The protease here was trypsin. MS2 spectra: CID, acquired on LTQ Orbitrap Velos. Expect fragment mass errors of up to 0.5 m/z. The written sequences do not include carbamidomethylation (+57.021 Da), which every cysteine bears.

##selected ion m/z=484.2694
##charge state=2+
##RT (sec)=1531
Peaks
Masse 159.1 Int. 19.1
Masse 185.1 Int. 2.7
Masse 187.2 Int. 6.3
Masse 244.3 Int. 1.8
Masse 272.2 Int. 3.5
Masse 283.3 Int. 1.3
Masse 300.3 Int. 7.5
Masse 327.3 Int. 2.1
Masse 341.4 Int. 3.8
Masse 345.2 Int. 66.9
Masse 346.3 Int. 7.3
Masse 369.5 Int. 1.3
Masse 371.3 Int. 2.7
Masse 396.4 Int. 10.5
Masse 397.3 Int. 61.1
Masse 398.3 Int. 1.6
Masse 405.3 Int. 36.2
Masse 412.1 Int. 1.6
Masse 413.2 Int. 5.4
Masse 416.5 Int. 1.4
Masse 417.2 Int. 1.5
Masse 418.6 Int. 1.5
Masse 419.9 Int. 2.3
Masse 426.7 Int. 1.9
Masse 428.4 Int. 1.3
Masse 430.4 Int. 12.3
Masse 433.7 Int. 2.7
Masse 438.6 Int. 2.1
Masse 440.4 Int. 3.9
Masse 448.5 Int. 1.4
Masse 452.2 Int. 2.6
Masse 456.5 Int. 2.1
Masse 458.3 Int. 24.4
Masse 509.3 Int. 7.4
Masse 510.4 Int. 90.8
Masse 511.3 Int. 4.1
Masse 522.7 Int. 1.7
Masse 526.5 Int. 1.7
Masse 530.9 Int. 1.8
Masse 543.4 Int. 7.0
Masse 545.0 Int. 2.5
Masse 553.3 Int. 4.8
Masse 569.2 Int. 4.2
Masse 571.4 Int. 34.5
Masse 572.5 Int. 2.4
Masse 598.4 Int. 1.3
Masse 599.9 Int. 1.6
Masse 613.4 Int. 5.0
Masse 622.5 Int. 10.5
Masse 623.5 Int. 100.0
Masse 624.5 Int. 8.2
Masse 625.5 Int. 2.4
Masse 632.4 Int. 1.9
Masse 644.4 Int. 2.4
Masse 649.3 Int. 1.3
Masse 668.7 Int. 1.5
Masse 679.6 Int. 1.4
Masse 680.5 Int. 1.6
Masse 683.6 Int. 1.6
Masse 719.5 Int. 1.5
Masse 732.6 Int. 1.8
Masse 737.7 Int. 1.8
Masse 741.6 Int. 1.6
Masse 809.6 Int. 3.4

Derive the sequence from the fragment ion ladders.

The precursor at m/z 484.2694 with charge 2+ has a neutral mass of 966.524 Da.

y ions, from the C-terminus, starting at water plus a proton (19.018):
y? 185.1: +166.1 = an unread stretch
y? 300.3: +115.2 = D
y? 397.3: +97.0 = P
y? 510.4: +113.1 = L/I
y? 623.5: +113.1 = L/I
y? 809.6: +186.1 = W
MH+ - last y ion: 157.9 = a mass that would fit A + S, or G + T

For the b series, read from the N-terminus and start from a proton (1.007):
b? 345.2: +344.2 = an unread stretch
b? 458.3: +113.1 = L/I
b? 571.4: +113.1 = L/I
Difference between MH+ less water and the last b ion: 378.1 = an unread stretch

Putting the steps together: (157.9 Da)WLLPD(166.1 Da). This is not a full sequence. Any L could be I.

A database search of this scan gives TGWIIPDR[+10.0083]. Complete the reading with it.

157.9 = TG (calculated 158.069)
166.1 = R[+10.0083] (calculated 166.109)
The peptide's calculated mass is 966.516 Da.

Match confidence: very high
Annotated peaks: 185.1 [y1]; 300.3 [y2]; 327.3 [b3-H2O]; 345.2 [b3]; 396.4 [y6-H2O^2]; 397.3 [y3]; 398.3 [y3 isotope]; 405.3 [y6^2]; 430.4 [a4]; 440.4 [b4-H2O]; 458.3 [b4]; 510.4 [y4]; 511.3 [y4 isotope]; 543.4 [a5]; 553.3 [b5-H2O]; 571.4 [b5]; 572.5 [b5 isotope]; 623.5 [y5]; 624.5 [y5 isotope]; 809.6 [y6]